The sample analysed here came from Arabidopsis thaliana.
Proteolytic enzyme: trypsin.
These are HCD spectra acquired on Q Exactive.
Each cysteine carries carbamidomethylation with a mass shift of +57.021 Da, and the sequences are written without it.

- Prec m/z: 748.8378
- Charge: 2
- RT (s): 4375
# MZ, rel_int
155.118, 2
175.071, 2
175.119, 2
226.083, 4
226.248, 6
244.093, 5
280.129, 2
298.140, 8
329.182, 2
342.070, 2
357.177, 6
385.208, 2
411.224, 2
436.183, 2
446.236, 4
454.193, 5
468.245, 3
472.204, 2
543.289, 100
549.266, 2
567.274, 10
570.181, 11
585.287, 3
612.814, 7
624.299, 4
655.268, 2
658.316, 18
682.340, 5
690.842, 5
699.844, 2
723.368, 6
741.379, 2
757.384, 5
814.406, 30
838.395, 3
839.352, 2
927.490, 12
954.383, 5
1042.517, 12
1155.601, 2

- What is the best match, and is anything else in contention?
  SSS[Phospho]LDLGVDPPSSR
ID confidence: 95%

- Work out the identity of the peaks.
  m/z 175.119: y(1) +R
m/z 446.236: y(4) +PSS
m/z 543.289: y(5) +P
m/z 658.316: y(6) +D
m/z 757.384: y(7) +V
m/z 814.406: y(8) +G
m/z 927.490: y(9) +L
m/z 1042.517: y(10) +D
m/z 1155.601: y(11) +L
m/z 175.071: b(2) +SS
m/z 342.070: b(3) +S[Phospho]
m/z 570.181: b(5) +LD
m/z 839.352: b(8) +LGV
m/z 954.383: b(9) +D
m/z 612.814: y(12)-H3PO4(2+)
m/z 244.093: b(3)-H3PO4
m/z 357.177: b(4)-H3PO4
m/z 472.204: b(5)-H3PO4
m/z 585.287: b(6)-H3PO4
m/z 741.379: b(8)-H3PO4
m/z 699.844: precursor-H3PO4(2+)
m/z 385.208: int(DLGV)

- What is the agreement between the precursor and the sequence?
  By calculation the m/z is 748.8351, which means an error of +3.7 ppm.